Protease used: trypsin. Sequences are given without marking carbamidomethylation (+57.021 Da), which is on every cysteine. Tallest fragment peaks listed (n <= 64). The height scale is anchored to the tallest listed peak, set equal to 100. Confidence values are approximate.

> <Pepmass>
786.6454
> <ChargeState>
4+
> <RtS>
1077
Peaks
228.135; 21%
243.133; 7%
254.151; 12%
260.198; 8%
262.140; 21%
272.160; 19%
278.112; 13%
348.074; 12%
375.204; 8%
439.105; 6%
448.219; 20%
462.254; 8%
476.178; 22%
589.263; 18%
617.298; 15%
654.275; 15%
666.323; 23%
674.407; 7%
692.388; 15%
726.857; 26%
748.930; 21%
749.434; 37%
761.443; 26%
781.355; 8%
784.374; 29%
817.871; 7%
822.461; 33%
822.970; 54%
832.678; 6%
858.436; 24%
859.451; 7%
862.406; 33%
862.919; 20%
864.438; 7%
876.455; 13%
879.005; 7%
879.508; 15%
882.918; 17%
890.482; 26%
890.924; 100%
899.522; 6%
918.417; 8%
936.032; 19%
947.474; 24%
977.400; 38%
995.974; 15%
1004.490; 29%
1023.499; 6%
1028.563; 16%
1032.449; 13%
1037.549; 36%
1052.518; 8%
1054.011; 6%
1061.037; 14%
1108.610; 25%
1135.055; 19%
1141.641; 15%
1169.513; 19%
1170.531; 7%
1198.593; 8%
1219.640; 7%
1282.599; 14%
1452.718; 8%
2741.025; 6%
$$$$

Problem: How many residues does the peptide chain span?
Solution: The peptide has 29 residues.

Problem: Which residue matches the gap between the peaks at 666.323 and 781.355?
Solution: Delta = 115.032; match: aspartate (D) (residue mass 115.027).

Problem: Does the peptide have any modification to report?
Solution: No modification to report.

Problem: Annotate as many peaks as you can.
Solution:
- 262.140: y2 +DK
- 448.219: y3 +W
- 666.323: y5 +AF
- 781.355: y6 +D
- 918.417: y7 +H
- 1032.449: y8 +N
- 1169.513: y9 +H
- 1282.599: y10 +L
- 1452.718: y12 +GL
- 726.857: y12^2
- 784.374: y13^2 +D
- 862.406: y15^2 +GV
- 890.924: y16^2 +G
- 947.474: y17^2 +L
- 1004.490: y18^2 +N
- 1061.037: y19^2 +L
- 1198.593: y22^2 +GAF
- 272.160: b3 +VAT
- 876.455: b9
- 1023.499: b10 +F
- 995.974: y18-NH3^2
- 1052.518: y19-NH3^2
- 254.151: b3-H2O
- 858.436: b9-H2O
- 228.135: int. LN
- 375.204: int. FLN

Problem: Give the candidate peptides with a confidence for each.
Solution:
- VATLTDFGAFLNLGGVDGLLHNHDAFWDK	99%

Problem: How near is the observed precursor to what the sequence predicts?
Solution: We calculate m/z 786.6451, so the error is +0.4 ppm.

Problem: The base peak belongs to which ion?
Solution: m/z 890.924 is labelled y16^2, which refers to the last 16 residues (GGVDGLLHNHDAFWDK), charge 2+.

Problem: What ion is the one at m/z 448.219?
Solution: The peak at m/z 448.219 is the ion y3, which here means the last 3 residues (WDK), charge 1+.

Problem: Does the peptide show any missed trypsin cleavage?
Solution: Count: 0.